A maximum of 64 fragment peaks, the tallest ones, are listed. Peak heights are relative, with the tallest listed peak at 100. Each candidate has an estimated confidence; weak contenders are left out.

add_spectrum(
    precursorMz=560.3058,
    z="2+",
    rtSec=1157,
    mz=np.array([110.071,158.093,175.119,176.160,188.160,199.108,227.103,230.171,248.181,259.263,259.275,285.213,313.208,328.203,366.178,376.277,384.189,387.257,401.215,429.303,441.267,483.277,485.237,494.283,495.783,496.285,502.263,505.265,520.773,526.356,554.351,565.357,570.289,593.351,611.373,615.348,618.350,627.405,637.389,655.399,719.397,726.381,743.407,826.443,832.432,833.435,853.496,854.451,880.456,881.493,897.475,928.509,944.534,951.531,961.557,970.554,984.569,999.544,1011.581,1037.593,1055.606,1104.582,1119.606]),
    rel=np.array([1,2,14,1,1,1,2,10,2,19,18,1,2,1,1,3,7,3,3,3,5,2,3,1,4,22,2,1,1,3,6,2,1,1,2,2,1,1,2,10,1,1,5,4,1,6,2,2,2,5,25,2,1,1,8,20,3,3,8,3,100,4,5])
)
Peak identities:
ion	m/z
y1	175.119
y3	401.215
y4	502.263
y5	615.348
y6	743.407
b2	505.265
b3	618.350
b4	719.397
y1-NH3	158.093
y3-NH3	384.189
y4-NH3	485.237
y6-NH3	726.381
b2-CH4SO	441.267
b3-CH4SO	554.351
b4-CH4SO	655.399
b6-CH4SO	881.493
prec	1119.606
whole tag	230.171
Sequences that fit:
  (+229.16)-M(+15.99)QITPER (prob. 90%)
PTMs: a TMT 6/10/11-plex tag on the N-terminus and oxidation on M1; Theoretical neutral mass: 1118.5957 Da; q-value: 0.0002; Precursor neutral mass: 1118.597 Da; Residues whose order the peaks leave open: P5-E6

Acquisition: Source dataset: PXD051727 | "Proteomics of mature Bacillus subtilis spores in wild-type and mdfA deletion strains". Sample species: Bacillus subtilis PY79. The sample: strain: PY79; material: mature spores; extract: high pH reversed-phase peptide fraction; fraction: 2. Proteins were cut into peptides with trypsin. The peptides were measured on Orbitrap Fusion.